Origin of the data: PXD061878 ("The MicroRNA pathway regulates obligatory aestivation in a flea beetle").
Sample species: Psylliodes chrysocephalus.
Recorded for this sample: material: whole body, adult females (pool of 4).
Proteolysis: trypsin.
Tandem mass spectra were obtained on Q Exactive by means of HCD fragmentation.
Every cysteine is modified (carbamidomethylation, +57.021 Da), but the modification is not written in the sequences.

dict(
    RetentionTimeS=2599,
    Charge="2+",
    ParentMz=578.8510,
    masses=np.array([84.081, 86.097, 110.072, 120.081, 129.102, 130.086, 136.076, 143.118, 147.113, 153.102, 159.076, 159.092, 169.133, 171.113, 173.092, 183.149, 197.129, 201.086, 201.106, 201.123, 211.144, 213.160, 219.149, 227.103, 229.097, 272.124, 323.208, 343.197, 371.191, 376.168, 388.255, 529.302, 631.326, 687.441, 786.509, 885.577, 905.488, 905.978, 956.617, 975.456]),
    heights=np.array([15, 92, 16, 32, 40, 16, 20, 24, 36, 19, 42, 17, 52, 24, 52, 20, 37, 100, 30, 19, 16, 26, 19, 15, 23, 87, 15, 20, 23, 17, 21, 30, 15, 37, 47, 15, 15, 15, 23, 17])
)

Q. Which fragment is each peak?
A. y(1) = 147.113; y(3) = 388.255; y(6) = 687.441; y(7) = 786.509; y(8) = 885.577; y(9) = 956.617; b(2) = 201.086; b(3) = 272.124; b(4) = 371.191; y(1)-H2O = 129.102; y(1)-NH3 = 130.086; a(2) = 173.092; a(4) = 343.197; AV-CO internal = 143.118; AV internal = 171.113; VI internal = 213.160; immonium K-NH3 = 84.081; immonium L/I = 86.097

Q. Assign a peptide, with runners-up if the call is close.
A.
* AEAVVSVILQK, probability 99%

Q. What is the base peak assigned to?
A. It is b(2) at m/z 201.086: the first 2 residues (AE), charge 1+.

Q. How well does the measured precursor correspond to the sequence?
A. Computed m/z 578.8504, giving +1.0 ppm error.

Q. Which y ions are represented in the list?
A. y1, y3, y6, y7, y8 and y9.

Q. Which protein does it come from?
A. Uncharacterized protein (PSYICH_LOCUS4384, A0A9P0CR35), residues 246 to 256.